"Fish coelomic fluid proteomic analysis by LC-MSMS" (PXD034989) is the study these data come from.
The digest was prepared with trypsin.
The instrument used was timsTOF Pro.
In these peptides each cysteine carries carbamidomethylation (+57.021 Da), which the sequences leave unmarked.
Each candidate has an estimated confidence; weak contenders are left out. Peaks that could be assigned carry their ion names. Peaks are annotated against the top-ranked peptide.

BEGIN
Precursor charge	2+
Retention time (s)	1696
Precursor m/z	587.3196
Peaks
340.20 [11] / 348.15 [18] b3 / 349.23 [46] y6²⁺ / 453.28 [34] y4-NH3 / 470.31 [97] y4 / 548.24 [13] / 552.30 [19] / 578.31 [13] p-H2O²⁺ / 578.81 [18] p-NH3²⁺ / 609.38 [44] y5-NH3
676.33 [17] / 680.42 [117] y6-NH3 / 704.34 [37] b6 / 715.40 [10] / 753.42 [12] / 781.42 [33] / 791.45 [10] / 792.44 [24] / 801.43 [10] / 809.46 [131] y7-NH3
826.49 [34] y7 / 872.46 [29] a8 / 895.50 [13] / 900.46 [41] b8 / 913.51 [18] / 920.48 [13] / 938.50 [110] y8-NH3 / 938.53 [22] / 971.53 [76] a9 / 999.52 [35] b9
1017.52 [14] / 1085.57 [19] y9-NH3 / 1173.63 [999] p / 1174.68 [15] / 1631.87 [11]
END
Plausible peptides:
1. AFEEARPVVR | 99%
PTMs: none
Precursor error: -4.7 ppm
Explained intensity: 88%
Backbone bonds with an ion: 5 of 9
Order taken from the database: A1-E3, A5-R6, P7-V8